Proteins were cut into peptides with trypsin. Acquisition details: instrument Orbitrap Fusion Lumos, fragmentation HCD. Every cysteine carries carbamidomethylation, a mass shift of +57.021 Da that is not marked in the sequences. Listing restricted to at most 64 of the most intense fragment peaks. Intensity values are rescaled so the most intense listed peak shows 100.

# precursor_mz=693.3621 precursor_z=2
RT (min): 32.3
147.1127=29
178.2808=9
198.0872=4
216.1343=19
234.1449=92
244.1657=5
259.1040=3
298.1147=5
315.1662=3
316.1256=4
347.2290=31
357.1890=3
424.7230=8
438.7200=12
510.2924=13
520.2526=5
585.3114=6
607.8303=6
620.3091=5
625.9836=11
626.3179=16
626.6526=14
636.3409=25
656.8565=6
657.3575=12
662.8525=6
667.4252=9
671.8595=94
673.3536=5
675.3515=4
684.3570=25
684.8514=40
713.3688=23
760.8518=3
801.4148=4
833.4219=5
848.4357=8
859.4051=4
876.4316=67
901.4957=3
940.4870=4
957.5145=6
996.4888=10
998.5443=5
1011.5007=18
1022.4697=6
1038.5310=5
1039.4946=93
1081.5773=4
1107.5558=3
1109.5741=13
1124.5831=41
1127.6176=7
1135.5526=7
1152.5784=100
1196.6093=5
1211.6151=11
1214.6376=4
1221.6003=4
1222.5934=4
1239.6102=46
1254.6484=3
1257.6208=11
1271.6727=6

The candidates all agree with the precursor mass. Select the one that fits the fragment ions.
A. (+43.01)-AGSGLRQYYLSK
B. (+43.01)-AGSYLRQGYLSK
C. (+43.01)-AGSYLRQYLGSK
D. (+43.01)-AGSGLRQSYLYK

A.

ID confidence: fairly confident, 85%
Assigned peaks:
y1 +K: 147.1127
y2 +S: 234.1449
y3 +L: 347.2290
y4 +Y: 510.2924
y5 +Y: 673.3536
y6 +Q: 801.4148
y7 +R: 957.5145
y9 +GL: 1127.6176
y10++ +S: 607.8303
y11 +G: 1271.6727
y11++: 636.3409
b3 +(+43.01)-AGS: 259.1040
b4 +G: 316.1256
b6 +LR: 585.3114
b7 +Q: 713.3688
b7++: 357.1890
b8 +Y: 876.4316
b8++: 438.7200
b9 +Y: 1039.4946
b9++: 520.2526
b10 +L: 1152.5784
b11 +S: 1239.6102
b11++: 620.3091
y2-H2O: 216.1343
y7-NH3: 940.4870
y11-NH3: 1254.6484
b4-H2O: 298.1147
b8-NH3: 859.4051
b9-NH3: 1022.4697
b10-NH3: 1135.5526
b11-H2O: 1221.6003
b11-NH3: 1222.5934
a8: 848.4357
a9: 1011.5007
a10: 1124.5831
a11: 1211.6151
precursor-H2O++: 684.3570
precursor-NH3++: 684.8514
int. GSGL: 315.1662